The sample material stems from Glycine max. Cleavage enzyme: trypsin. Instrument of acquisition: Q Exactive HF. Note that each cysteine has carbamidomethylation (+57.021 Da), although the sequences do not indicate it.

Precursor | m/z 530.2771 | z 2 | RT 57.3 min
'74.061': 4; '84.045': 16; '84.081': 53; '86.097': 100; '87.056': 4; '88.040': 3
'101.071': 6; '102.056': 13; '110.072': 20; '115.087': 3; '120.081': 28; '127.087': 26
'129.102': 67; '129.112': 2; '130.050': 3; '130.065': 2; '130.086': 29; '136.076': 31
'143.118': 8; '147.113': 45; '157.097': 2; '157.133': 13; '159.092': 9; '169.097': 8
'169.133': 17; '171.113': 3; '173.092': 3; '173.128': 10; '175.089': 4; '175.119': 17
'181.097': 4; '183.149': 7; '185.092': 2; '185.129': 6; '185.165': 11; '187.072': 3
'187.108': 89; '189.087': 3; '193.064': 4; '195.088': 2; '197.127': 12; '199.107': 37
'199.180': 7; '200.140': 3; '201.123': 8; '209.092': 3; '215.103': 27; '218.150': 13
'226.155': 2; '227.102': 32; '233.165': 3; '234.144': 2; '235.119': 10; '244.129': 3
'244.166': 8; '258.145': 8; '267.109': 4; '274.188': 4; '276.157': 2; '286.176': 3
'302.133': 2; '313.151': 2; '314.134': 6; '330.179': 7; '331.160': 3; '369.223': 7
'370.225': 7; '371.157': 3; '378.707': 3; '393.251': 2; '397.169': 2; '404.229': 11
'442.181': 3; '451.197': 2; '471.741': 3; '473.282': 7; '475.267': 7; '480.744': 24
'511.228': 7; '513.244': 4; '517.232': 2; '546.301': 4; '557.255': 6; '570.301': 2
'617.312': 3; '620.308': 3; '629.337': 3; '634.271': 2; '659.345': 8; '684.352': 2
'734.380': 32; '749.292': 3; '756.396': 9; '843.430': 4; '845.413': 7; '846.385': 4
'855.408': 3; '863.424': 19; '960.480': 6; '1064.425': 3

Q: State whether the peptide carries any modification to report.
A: No reportable modification.

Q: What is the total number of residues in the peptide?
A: 10 residues in total.

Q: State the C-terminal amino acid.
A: Lysine (K).

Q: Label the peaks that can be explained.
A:
* 74.061 = imm. T
* 84.045 = imm. E-H2O
* 84.081 = imm. K-NH3
* 102.056 = imm. E
* 129.102 = y1-H2O
* 130.086 = y1-NH3
* 147.113 = y1
* 159.092 = imm. W
* 169.133 = a2
* 197.127 = b2
* 200.140 = y2-H2O
* 201.123 = y2-NH3
* 218.150 = y2
* 244.129 = int TAA
* 314.134 = int PES
* 331.160 = int STAA
* 404.229 = y3
* 471.741 = y9-H2O^2
* 475.267 = y4
* 480.744 = y9^2
* 546.301 = y5
* 557.255 = int PESTAA
* 629.337 = y6-H2O
* 734.380 = y7
* 845.413 = y8-H2O
* 846.385 = y8-NH3
* 863.424 = y8
* 960.480 = y9

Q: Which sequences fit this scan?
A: VPESTAAWAK 0.99